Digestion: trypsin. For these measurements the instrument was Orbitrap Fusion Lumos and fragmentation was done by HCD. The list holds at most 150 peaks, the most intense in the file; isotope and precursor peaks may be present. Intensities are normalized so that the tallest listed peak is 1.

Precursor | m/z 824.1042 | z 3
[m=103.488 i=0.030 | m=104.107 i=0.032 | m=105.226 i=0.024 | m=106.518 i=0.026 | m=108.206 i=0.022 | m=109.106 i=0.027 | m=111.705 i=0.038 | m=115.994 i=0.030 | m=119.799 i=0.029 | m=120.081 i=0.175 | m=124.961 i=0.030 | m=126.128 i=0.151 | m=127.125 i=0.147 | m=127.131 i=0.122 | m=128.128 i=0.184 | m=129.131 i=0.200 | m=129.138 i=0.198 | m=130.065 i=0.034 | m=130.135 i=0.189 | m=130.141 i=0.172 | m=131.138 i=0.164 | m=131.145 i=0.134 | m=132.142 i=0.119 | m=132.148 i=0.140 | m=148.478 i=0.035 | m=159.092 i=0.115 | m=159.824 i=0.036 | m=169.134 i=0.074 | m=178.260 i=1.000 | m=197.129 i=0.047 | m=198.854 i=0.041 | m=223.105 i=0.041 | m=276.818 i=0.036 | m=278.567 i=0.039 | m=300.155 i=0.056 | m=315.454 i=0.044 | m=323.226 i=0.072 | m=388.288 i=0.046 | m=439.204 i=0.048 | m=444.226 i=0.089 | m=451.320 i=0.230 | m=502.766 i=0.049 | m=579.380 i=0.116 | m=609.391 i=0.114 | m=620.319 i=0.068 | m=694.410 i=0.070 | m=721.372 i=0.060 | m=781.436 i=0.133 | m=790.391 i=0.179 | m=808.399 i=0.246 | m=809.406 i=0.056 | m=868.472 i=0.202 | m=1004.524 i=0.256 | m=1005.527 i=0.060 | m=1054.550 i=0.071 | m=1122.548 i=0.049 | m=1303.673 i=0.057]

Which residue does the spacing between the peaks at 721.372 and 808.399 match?
Gap 87.027: serine (S), residue mass 87.032.

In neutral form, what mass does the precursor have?
The value is 2469.291 Da, the product of (m/z − 1.00728) and 3.

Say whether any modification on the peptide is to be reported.
Yes. What should be reported: a TMTpro tag on the N-terminus and a TMTpro tag on K17.

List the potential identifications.
[TMTpro]-AEDTSPVIGELWSSDQK[TMTpro] [very high, 99%]

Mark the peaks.
1004.524 -> b7, 808.399 -> b5, 451.320 -> y1, 868.472 -> y5, 129.131 -> tag reporter, 129.138 -> tag reporter, 130.135 -> tag reporter, 128.128 -> tag reporter, 790.391 -> b5-H2O, 130.141 -> tag reporter, 131.138 -> tag reporter, 126.128 -> tag reporter, 127.125 -> tag reporter, 132.148 -> tag reporter, 131.145 -> tag reporter, 781.436 -> y4, 127.131 -> tag reporter, 132.142 -> tag reporter, 579.380 -> y2, 159.092 -> imm(W), 169.134 -> int(PV-CO), 1054.550 -> y6, 694.410 -> y3, 620.319 -> b3, 1005.527 -> b7 isotope, 721.372 -> b4, 1303.673 -> b10, 300.155 -> int(IGE), 809.406 -> b5 isotope, 197.129 -> int(PV)

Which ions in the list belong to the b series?
b3, b4, b5, b7 and b10.

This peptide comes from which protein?
Ankyrin repeat and LEM domain-containing protein 2 (Ankle2, Q6P1H6), residues 491 to 507.